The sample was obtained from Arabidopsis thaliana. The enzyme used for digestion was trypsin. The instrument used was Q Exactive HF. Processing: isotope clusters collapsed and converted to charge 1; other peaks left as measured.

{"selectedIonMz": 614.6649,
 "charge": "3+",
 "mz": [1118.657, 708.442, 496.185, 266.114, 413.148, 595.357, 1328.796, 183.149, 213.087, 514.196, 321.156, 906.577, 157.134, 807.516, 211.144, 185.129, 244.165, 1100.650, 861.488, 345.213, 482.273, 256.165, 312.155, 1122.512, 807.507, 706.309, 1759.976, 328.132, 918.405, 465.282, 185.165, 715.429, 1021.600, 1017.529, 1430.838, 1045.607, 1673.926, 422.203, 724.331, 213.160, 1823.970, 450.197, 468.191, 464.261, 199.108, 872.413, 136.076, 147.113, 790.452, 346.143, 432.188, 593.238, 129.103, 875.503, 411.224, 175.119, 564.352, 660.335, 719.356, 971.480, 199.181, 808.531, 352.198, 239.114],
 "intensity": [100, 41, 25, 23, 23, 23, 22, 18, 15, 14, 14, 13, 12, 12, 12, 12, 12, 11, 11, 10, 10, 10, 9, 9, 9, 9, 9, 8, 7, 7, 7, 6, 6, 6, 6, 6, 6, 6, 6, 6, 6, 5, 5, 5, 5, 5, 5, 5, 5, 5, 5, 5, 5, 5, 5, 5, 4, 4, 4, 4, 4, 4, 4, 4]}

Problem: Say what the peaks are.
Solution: 147.11 y1 +K | 244.17 y2 +P | 345.21 y3 +T | 482.27 y4 +H | 595.36 y5 +I | 708.44 y6 +I | 807.51 y7 +V | 906.58 y8 +V | 1021.60 y9 +D | 1118.66 y10 +P | 1328.80 y12 +PL | 715.43 y13^2 +T | 1673.93 y15 +PM[Oxidation] | 266.11 b3 +[Gln->pyro-Glu]-QGP | 413.15 b4 +M[Oxidation] | 514.20 b5 +T | 724.33 b7 +PL | 129.10 y1-18 | 464.26 y4-18 | 1100.65 y10-18 | 450.20 b5-64 | 496.19 b5-18 | 593.24 b6-18 | 660.34 b7-64 | 872.41 b9-64 | 918.41 b9-18 | 971.48 b10-64 | 183.15 internal-PL-28 | 185.17 internal-VI-28 | 199.11 internal-TP | 211.14 internal-PL | 213.09 internal-PD | 213.16 internal-VI | 239.11 internal-HT | 312.16 internal-PDV | 328.13 internal-PM[Oxidation]T-18 | 346.14 internal-PM[Oxidation]T | 352.20 internal-IHT | 411.22 internal-PDVV | 465.28 internal-IIHT

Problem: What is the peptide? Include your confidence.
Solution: [Gln->pyro-Glu]-QGPM[Oxidation]TPLPDVVIIHTPK (99%)

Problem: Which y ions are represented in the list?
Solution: y1, y2, y3, y4, y5, y6, y7, y8, y9, y10, y12, y13 and y15.

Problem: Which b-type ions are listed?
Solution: b3, b4, b5 and b7.